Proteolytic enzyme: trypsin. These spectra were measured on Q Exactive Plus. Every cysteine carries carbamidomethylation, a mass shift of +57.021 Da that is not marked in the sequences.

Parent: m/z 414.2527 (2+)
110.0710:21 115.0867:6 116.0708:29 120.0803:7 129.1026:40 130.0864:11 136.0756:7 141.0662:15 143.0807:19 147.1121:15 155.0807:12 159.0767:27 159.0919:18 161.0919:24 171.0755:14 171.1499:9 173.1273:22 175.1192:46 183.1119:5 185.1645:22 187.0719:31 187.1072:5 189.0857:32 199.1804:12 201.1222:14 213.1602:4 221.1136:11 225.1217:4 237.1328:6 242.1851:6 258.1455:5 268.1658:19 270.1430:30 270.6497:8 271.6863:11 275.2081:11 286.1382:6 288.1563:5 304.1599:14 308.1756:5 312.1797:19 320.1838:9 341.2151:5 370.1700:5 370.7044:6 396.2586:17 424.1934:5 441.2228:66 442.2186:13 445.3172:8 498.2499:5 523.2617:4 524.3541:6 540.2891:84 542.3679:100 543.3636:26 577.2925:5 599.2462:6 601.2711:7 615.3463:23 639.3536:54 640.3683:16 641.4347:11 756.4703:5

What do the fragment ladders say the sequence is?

The precursor at m/z 414.2527 with charge 2+ has a neutral mass of 826.491 Da.

y ions read from the C-terminal end; the starting point is water plus a proton (19.018):
y1 147.1121: +128.0943 = K
y2 275.2081: +128.0960 = K
y4 445.3172: +170.1091 = maybe A + V, or G + L/I; order not shown
y5 542.3679: +97.0507 = P
y6 641.4347: +99.0668 = V
y7 756.4703: +115.0356 = D
The gap from the last y ion to the whole peptide (MH+) is 71.03, which corresponds to A

b-ion series, N-terminus onward, starting at 1.007 (a proton):
b? 187.0719: +186.0646 = maybe W, or A + D, or E + G; order not shown
b? 286.1382: +99.0663 = V

Together the steps give ADVP(170.1091 Da)KK, with each open stretch written as its mass.

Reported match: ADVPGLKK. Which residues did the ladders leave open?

Gap 170.1091 -> GL (170.106)
Whole peptide: calculated 826.491 Da, measured 826.491.

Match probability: 0.99
Peak assignments: y5 (542.3679), y1-H2O (129.1026), b2 (187.0719), a2 (159.0767), internal PGL (268.1658), internal PGLK (396.2586), y1 (147.1121), y1-NH3 (130.0864), y5++ (271.6863), y2 (275.2081), y6 (641.4347), y4 (445.3172), b3 (286.1382), y7 (756.4703), a3 (258.1455)